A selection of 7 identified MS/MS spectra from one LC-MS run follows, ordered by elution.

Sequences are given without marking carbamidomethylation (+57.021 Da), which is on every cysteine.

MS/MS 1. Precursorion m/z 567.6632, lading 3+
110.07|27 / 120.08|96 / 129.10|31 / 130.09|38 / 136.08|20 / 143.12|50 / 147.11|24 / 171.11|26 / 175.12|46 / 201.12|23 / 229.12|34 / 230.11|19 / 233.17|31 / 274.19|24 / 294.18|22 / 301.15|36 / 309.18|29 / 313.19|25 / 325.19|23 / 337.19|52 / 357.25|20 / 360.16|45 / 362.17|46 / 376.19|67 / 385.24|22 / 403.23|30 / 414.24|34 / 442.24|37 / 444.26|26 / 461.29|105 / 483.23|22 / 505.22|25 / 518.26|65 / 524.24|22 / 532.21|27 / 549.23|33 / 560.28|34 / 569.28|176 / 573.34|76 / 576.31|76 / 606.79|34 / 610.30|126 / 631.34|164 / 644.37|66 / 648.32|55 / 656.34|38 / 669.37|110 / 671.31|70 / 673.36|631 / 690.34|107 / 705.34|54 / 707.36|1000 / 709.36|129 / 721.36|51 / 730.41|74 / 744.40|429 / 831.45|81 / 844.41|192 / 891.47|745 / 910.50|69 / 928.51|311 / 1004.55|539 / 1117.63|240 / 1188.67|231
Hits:
* GLLTQALLFAPDASKR, probability 99%
Modified residues: none
Intensity explained: 48%
Backbone bonds with an ion: 11 of 15
Measured neutral mass: 1699.968 Da
Stretches of unproven order: G1-L2, L3-T4, A13-K15
Assignments:
110.07|27 [?] / 120.08|96 [immonium F] / 129.10|31 [?] / 130.09|38 [?] / 136.08|20 [?] / 143.12|50 [a2] / 147.11|24 [?] / 171.11|26 [b2] / 175.12|46 [y1] / 201.12|23 [?] / 229.12|34 [?] / 230.11|19 [internal TQ] / 233.17|31 [?] / 274.19|24 [?] / 294.18|22 [?] / 301.15|36 [internal TQA] / 309.18|29 [?] / 313.19|25 [internal QAL] / 325.19|23 [?] / 337.19|52 [y6 2+] / 357.25|20 [a4] / 360.16|45 [?] / 362.17|46 [?] / 376.19|67 [?] / 385.24|22 [b4] / 403.23|30 [?] / 414.24|34 [internal LTQA] / 442.24|37 [?] / 444.26|26 [y4-NH3] / 461.29|105 [y4] / 483.23|22 [?] / 505.22|25 [?] / 518.26|65 [?] / 524.24|22 [?] / 532.21|27 [?] / 549.23|33 [?] / 560.28|34 [?] / 569.28|176 [?] / 573.34|76 [?] / 576.31|76 [y5] / 606.79|34 [?] / 610.30|126 [?] / 631.34|164 [?] / 644.37|66 [?] / 648.32|55 [?] / 656.34|38 [y6-NH3] / 669.37|110 [?] / 671.31|70 [?] / 673.36|631 [y6] / 690.34|107 [?] / 705.34|54 [?] / 707.36|1000 [?] / 709.36|129 [?] / 721.36|51 [?] / 730.41|74 [?] / 744.40|429 [y7] / 831.45|81 [?] / 844.41|192 [?] / 891.47|745 [y8] / 910.50|69 [?] / 928.51|311 [?] / 1004.55|539 [y9] / 1117.63|240 [y10] / 1188.67|231 [y11]
Probably co-isolated: AVFVDLEPTVIDEVR, 3+, precursor 567.98. Ions: y2 274.19, y3 403.23, y4 518.26, y5 631.34, y6 730.41, y7 831.45, y8 928.51

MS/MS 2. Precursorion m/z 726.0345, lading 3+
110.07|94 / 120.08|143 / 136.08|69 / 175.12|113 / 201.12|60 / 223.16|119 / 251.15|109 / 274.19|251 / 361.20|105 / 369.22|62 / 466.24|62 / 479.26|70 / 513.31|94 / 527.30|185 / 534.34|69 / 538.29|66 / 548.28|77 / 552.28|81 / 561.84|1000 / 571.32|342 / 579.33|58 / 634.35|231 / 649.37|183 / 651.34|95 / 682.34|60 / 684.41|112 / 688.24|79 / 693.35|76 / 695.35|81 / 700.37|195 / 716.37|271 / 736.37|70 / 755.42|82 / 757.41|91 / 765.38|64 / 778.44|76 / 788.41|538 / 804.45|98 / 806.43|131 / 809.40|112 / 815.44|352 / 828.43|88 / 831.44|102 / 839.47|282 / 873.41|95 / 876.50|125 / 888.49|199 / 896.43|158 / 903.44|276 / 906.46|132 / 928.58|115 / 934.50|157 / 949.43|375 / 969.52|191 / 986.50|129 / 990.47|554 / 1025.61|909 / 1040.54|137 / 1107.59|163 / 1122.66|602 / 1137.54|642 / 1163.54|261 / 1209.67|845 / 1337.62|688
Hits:
* HLQSIFIEAFSDHVYDVR, probability 99%
Modified residues: none
Intensity explained: 32%
Backbone bonds with an ion: 12 of 17
Measured neutral mass: 2175.082 Da
Stretches of unproven order: H1-L2, Q3-S4, F6-I7, E8-A9, Y15-D16
Assignments:
110.07|94 [immonium H] / 120.08|143 [immonium F] / 136.08|69 [immonium Y] / 175.12|113 [y1] / 201.12|60 [?] / 223.16|119 [a2] / 251.15|109 [b2] / 274.19|251 [y2] / 361.20|105 [b3-H2O] / 369.22|62 [?] / 466.24|62 [b4] / 479.26|70 [?] / 513.31|94 [?] / 527.30|185 [?] / 534.34|69 [?] / 538.29|66 [?] / 548.28|77 [?] / 552.28|81 [y4] / 561.84|1000 [?] / 571.32|342 [?] / 579.33|58 [b5] / 634.35|231 [?] / 649.37|183 [?] / 651.34|95 [y5] / 682.34|60 [?] / 684.41|112 [?] / 688.24|79 [?] / 693.35|76 [?] / 695.35|81 [?] / 700.37|195 [?] / 716.37|271 [?] / 736.37|70 [?] / 755.42|82 [?] / 757.41|91 [?] / 765.38|64 [?] / 778.44|76 [?] / 788.41|538 [y6] / 804.45|98 [?] / 806.43|131 [?] / 809.40|112 [?] / 815.44|352 [?] / 828.43|88 [?] / 831.44|102 [?] / 839.47|282 [b7] / 873.41|95 [?] / 876.50|125 [?] / 888.49|199 [?] / 896.43|158 [?] / 903.44|276 [y7] / 906.46|132 [?] / 928.58|115 [?] / 934.50|157 [?] / 949.43|375 [?] / 969.52|191 [?] / 986.50|129 [?] / 990.47|554 [y8] / 1025.61|909 [?] / 1040.54|137 [?] / 1107.59|163 [?] / 1122.66|602 [?] / 1137.54|642 [y9] / 1163.54|261 [?] / 1209.67|845 [?] / 1337.62|688 [y11]

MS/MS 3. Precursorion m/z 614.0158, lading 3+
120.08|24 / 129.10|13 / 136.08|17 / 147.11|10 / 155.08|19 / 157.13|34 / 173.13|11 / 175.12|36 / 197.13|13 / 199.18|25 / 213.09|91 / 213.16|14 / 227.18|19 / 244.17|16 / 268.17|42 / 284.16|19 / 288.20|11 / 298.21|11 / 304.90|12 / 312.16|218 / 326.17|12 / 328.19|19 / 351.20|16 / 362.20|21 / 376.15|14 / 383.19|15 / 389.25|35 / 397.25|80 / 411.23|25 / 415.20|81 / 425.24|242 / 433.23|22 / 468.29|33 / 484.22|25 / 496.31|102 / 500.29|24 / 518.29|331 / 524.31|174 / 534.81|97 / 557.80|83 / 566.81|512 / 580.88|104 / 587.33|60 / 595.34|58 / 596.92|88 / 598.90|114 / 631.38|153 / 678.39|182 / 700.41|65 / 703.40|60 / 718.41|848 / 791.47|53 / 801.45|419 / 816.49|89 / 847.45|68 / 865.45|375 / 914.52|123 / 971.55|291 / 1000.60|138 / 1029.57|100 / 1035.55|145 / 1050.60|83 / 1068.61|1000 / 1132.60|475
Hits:
* ALPDVLVPGLM[Oxidation]SIETLR, probability 98%
Modified residues: oxidation on M11
Intensity explained: 76%
Backbone bonds with an ion: 9 of 16
Measured neutral mass: 1839.026 Da
Stretches of unproven order: A1-V7, G9-L10
Assignments:
120.08|24 [?] / 129.10|13 [?] / 136.08|17 [?] / 147.11|10 [?] / 155.08|19 [internal PG] / 157.13|34 [a2] / 173.13|11 [?] / 175.12|36 [y1] / 197.13|13 [internal VP] / 199.18|25 [?] / 213.09|91 [internal PD] / 213.16|14 [internal VL] / 227.18|19 [?] / 244.17|16 [?] / 268.17|42 [internal PGL] / 284.16|19 [?] / 288.20|11 [y2] / 298.21|11 [?] / 304.90|12 [?] / 312.16|218 [internal PDV] / 326.17|12 [internal LPD] / 328.19|19 [internal DVL] / 351.20|16 [?] / 362.20|21 [?] / 376.15|14 [?] / 383.19|15 [?] / 389.25|35 [y3] / 397.25|80 [?] / 411.23|25 [?] / 415.20|81 [internal PGLM[Oxidation]] / 425.24|242 [internal LPDV] / 433.23|22 [y7 2+] / 468.29|33 [?] / 484.22|25 [?] / 496.31|102 [?] / 500.29|24 [y4-H2O] / 518.29|331 [y4] / 524.31|174 [internal PDVLV] / 534.81|97 [y10-CH4SO 2+] / 557.80|83 [y10-H2O 2+] / 566.81|512 [y10 2+] / 580.88|104 [?] / 587.33|60 [?] / 595.34|58 [?] / 596.92|88 [?] / 598.90|114 [?] / 631.38|153 [y5] / 678.39|182 [?] / 700.41|65 [y6-H2O] / 703.40|60 [?] / 718.41|848 [y6] / 791.47|53 [?] / 801.45|419 [y7-CH4SO] / 816.49|89 [?] / 847.45|68 [?] / 865.45|375 [y7] / 914.52|123 [?] / 971.55|291 [y9-CH4SO] / 1000.60|138 [?] / 1029.57|100 [?] / 1035.55|145 [y9] / 1050.60|83 [?] / 1068.61|1000 [y10-CH4SO] / 1132.60|475 [y10]

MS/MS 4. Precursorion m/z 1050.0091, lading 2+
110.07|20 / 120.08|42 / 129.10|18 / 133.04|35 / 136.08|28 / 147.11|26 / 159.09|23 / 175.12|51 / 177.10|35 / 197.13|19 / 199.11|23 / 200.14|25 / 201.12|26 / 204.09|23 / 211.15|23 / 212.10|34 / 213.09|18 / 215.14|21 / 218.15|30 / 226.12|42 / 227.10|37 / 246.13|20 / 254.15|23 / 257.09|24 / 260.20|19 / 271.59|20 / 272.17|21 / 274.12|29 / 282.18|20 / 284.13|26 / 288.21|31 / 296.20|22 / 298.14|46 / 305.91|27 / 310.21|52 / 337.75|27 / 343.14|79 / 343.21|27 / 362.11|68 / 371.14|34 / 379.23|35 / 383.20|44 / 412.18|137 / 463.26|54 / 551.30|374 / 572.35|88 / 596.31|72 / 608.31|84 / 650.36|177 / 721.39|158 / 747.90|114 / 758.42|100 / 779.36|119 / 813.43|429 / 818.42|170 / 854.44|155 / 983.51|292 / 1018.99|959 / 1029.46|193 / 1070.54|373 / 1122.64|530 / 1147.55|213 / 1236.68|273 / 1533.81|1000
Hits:
* GFCSNPEANPVLYVWFAK, probability 90%
Modified residues: only the fixed ones
Intensity explained: 49%
Backbone bonds with an ion: 8 of 17
Measured neutral mass: 2098.004 Da
Stretches of unproven order: G1-N5, P6-A8, P10-L12, W15-F16
Assignments:
110.07|20 [?] / 120.08|42 [immonium F] / 129.10|18 [y1-H2O] / 133.04|35 [immonium C(cam)] / 136.08|28 [immonium Y] / 147.11|26 [y1] / 159.09|23 [immonium W] / 175.12|51 [?] / 177.10|35 [a2] / 197.13|19 [internal PV] / 199.11|23 [internal PE-CO] / 200.14|25 [y2-H2O] / 201.12|26 [y2-NH3] / 204.09|23 [?] / 211.15|23 [?] / 212.10|34 [internal NP] / 213.09|18 [?] / 215.14|21 [?] / 218.15|30 [y2] / 226.12|42 [?] / 227.10|37 [internal PE] / 246.13|20 [?] / 254.15|23 [?] / 257.09|24 [?] / 260.20|19 [?] / 271.59|20 [?] / 272.17|21 [?] / 274.12|29 [?] / 282.18|20 [?] / 284.13|26 [?] / 288.21|31 [?] / 296.20|22 [?] / 298.14|46 [internal PEA] / 305.91|27 [?] / 310.21|52 [internal PVL] / 337.75|27 [?] / 343.14|79 [?] / 343.21|27 [?] / 362.11|68 [internal CSN] / 371.14|34 [?] / 379.23|35 [?] / 383.20|44 [?] / 412.18|137 [internal NPEA] / 463.26|54 [?] / 551.30|374 [y4] / 572.35|88 [?] / 596.31|72 [?] / 608.31|84 [?] / 650.36|177 [y5] / 721.39|158 [?] / 747.90|114 [?] / 758.42|100 [internal PVLYVW] / 779.36|119 [?] / 813.43|429 [y6] / 818.42|170 [?] / 854.44|155 [?] / 983.51|292 [?] / 1018.99|959 [?] / 1029.46|193 [?] / 1070.54|373 [?] / 1122.64|530 [y9] / 1147.55|213 [?] / 1236.68|273 [y10] / 1533.81|1000 [y13]

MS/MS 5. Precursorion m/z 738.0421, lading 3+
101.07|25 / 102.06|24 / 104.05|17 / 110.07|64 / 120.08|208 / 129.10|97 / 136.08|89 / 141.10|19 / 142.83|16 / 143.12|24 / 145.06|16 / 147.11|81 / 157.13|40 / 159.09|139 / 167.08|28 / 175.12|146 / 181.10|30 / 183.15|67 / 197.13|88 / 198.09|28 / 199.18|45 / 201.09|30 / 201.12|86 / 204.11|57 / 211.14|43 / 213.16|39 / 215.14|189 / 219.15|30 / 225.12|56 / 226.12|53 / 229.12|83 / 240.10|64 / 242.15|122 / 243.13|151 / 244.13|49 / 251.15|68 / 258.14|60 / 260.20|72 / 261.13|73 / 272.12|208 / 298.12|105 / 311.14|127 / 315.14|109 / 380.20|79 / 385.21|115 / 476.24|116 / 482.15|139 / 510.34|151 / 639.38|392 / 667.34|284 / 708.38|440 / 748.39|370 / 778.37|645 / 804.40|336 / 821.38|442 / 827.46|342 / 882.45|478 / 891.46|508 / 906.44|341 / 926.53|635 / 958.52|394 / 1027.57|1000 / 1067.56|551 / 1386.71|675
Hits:
* GDVLQWQGDWTSTVEHILK, probability 90%
Modified residues: none
Intensity explained: 30%
Backbone bonds with an ion: 8 of 18
Measured neutral mass: 2211.104 Da
Stretches of unproven order: G1-V3, Q5-W10, S12-V14, H16-I17
Assignments:
101.07|25 [immonium Q] / 102.06|24 [immonium E] / 104.05|17 [?] / 110.07|64 [immonium H] / 120.08|208 [?] / 129.10|97 [y1-H2O] / 136.08|89 [?] / 141.10|19 [?] / 142.83|16 [?] / 143.12|24 [?] / 145.06|16 [a2] / 147.11|81 [y1] / 157.13|40 [?] / 159.09|139 [immonium W] / 167.08|28 [?] / 175.12|146 [?] / 181.10|30 [?] / 183.15|67 [?] / 197.13|88 [?] / 198.09|28 [?] / 199.18|45 [?] / 201.09|30 [?] / 201.12|86 [?] / 204.11|57 [?] / 211.14|43 [?] / 213.16|39 [?] / 215.14|189 [?] / 219.15|30 [?] / 225.12|56 [?] / 226.12|53 [?] / 229.12|83 [?] / 240.10|64 [?] / 242.15|122 [?] / 243.13|151 [?] / 244.13|49 [a3] / 251.15|68 [?] / 258.14|60 [?] / 260.20|72 [y2] / 261.13|73 [?] / 272.12|208 [b3] / 298.12|105 [?] / 311.14|127 [?] / 315.14|109 [?] / 380.20|79 [?] / 385.21|115 [b4] / 476.24|116 [?] / 482.15|139 [?] / 510.34|151 [y4] / 639.38|392 [y5] / 667.34|284 [?] / 708.38|440 [?] / 748.39|370 [y13-H2O 2+] / 778.37|645 [?] / 804.40|336 [?] / 821.38|442 [?] / 827.46|342 [?] / 882.45|478 [?] / 891.46|508 [?] / 906.44|341 [?] / 926.53|635 [y8] / 958.52|394 [?] / 1027.57|1000 [y9] / 1067.56|551 [?] / 1386.71|675 [?]

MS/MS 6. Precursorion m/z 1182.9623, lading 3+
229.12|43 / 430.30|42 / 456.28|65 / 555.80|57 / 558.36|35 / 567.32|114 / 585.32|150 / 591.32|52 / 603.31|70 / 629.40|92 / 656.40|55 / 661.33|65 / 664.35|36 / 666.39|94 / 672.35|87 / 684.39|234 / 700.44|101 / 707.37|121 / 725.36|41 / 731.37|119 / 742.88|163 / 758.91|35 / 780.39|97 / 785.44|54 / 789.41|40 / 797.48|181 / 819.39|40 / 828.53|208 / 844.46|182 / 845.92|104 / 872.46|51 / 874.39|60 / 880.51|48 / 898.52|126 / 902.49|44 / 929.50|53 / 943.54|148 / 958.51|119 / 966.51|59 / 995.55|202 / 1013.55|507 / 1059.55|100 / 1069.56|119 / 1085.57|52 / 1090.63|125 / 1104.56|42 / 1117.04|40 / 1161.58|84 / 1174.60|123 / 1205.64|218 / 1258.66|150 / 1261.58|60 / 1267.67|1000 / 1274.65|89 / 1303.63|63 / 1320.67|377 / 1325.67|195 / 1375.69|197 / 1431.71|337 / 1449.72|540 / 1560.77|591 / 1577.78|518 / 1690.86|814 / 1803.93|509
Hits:
* EVLKDVLTDPAYSALQLLQEDDFDKAAQLAVK, probability 99%
Modified residues: none
Intensity explained: 85%
Backbone bonds with an ion: 22 of 31
Measured neutral mass: 3545.865 Da
Stretches of unproven order: E1-V2, L3-D5, Y12-L15, L29-K32
Assignments:
229.12|43 [b2] / 430.30|42 [y4] / 456.28|65 [internal VLKD] / 555.80|57 [b10 2+] / 558.36|35 [y5] / 567.32|114 [b5-H2O] / 585.32|150 [b5] / 591.32|52 [b11 2+] / 603.31|70 [internal PAYSAL] / 629.40|92 [y6] / 656.40|55 [a6] / 661.33|65 [?] / 664.35|36 [b12-NH3 2+] / 666.39|94 [b6-H2O] / 672.35|87 [?] / 684.39|234 [b6] / 700.44|101 [y7] / 707.37|121 [b13-H2O 2+] / 725.36|41 [y13 2+] / 731.37|119 [?] / 742.88|163 [b14-H2O 2+] / 758.91|35 [?] / 780.39|97 [y14-H2O 2+] / 785.44|54 [?] / 789.41|40 [y14 2+] / 797.48|181 [b7] / 819.39|40 [?] / 828.53|208 [y8] / 844.46|182 [?] / 845.92|104 [y15 2+] / 872.46|51 [b16 2+] / 874.39|60 [?] / 880.51|48 [b8-H2O] / 898.52|126 [b8] / 902.49|44 [y16 2+] / 929.50|53 [?] / 943.54|148 [y9] / 958.51|119 [?] / 966.51|59 [y17 2+] / 995.55|202 [b9-H2O] / 1013.55|507 [b9] / 1059.55|100 [?] / 1069.56|119 [?] / 1085.57|52 [?] / 1090.63|125 [y10] / 1104.56|42 [?] / 1117.04|40 [?] / 1161.58|84 [?] / 1174.60|123 [y21-H2O 2+] / 1205.64|218 [y11] / 1258.66|150 [y23-H2O 2+] / 1261.58|60 [?] / 1267.67|1000 [y23 2+] / 1274.65|89 [?] / 1303.63|63 [y12-NH3] / 1320.67|377 [y12] / 1325.67|195 [?] / 1375.69|197 [y25 2+] / 1431.71|337 [y13-H2O] / 1449.72|540 [y13] / 1560.77|591 [y14-NH3] / 1577.78|518 [y14] / 1690.86|814 [y15] / 1803.93|509 [y16]

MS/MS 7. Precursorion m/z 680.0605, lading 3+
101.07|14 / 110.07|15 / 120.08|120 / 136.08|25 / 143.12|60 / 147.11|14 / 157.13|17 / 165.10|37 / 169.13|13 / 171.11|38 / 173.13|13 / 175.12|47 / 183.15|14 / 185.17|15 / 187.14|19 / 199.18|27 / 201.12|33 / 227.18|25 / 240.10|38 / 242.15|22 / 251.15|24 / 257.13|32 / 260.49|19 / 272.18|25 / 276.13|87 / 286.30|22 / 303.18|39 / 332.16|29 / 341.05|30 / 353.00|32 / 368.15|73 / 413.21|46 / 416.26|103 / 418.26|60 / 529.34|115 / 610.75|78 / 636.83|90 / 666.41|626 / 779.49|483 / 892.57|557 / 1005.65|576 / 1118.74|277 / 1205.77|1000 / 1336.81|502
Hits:
* AVFQQQMSLLLLHILQR, probability 99%
Modified residues: none
Intensity explained: 88%
Backbone bonds with an ion: 12 of 16
Measured neutral mass: 2037.160 Da
Stretches of unproven order: A1-V2, F3-Q6
Assignments:
101.07|14 [immonium Q] / 110.07|15 [immonium H] / 120.08|120 [immonium F] / 136.08|25 [?] / 143.12|60 [a2] / 147.11|14 [?] / 157.13|17 [?] / 165.10|37 [?] / 169.13|13 [?] / 171.11|38 [b2] / 173.13|13 [internal SL-CO] / 175.12|47 [y1] / 183.15|14 [?] / 185.17|15 [?] / 187.14|19 [?] / 199.18|27 [internal LL-CO] / 201.12|33 [internal SL] / 227.18|25 [internal LL] / 240.10|38 [?] / 242.15|22 [internal LQ] / 251.15|24 [internal LH] / 257.13|32 [internal QQ] / 260.49|19 [?] / 272.18|25 [?] / 276.13|87 [internal FQ] / 286.30|22 [?] / 303.18|39 [y2] / 332.16|29 [internal MSL] / 341.05|30 [?] / 353.00|32 [?] / 368.15|73 [?] / 413.21|46 [?] / 416.26|103 [y3] / 418.26|60 [?] / 529.34|115 [y4] / 610.75|78 [?] / 636.83|90 [?] / 666.41|626 [y5] / 779.49|483 [y6] / 892.57|557 [y7] / 1005.65|576 [y8] / 1118.74|277 [y9] / 1205.77|1000 [y10] / 1336.81|502 [y11]

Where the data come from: The study's record names Homo sapiens and Toxoplasma gondii RH. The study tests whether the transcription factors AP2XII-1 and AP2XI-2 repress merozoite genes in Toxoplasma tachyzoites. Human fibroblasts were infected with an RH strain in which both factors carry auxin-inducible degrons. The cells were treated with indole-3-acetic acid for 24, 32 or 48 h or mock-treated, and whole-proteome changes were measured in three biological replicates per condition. Conditions of this sample: strain: RH AP2XII-1 mAID / AP2XI-2 mAID; material: infected human foreskin fibroblast cells; genotype: AP2XII-1 and AP2XI-2 conditional double knockdown (auxin-inducible degron); treatment: indole-3-acetic acid (AP2 depletion); time: 48 h; medium: DMEM with 10% fetal bovine serum. Digestion enzyme: trypsin. MS instrument: Q Exactive HF.